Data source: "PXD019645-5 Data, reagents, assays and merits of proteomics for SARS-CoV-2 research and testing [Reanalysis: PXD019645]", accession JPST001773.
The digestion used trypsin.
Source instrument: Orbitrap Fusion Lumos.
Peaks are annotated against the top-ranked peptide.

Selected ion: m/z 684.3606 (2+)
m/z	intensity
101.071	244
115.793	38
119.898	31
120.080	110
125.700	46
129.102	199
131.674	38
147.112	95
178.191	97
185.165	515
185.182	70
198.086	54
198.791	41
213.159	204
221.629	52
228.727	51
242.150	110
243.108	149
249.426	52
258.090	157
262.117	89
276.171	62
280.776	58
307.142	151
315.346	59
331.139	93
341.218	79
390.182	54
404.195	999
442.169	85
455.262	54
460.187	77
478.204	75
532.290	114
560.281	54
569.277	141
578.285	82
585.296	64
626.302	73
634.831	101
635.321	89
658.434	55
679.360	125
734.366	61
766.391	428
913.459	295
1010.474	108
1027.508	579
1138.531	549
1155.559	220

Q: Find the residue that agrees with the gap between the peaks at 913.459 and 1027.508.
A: The spacing of 114.049 matches asparagine (N), whose residue mass is 114.043.

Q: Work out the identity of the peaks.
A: 404.195 y3; 1027.508 y8; 1138.531 y9-NH3; 185.165 a2; 766.391 y6; 913.459 y7; 101.071 Imm-Q; 1155.559 y9; 213.159 b2; 129.102 y1-H2O; 258.090 int. PC(cam); 307.142 y2; 243.108 int. QN; 569.277 y9-H2O^2; 679.360 y5; 532.290 y4; 242.150 int. LQ; 120.080 Imm-F; 1010.474 y8-NH3; 634.831 y10^2; 147.112 y1; 262.117 int. NF; 578.285 y9^2; 341.218 b3; 585.296 b5-NH3; 276.171 int. FK; 455.262 b4

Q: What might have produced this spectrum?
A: VLQNFSFKPC(cam)K - 0.99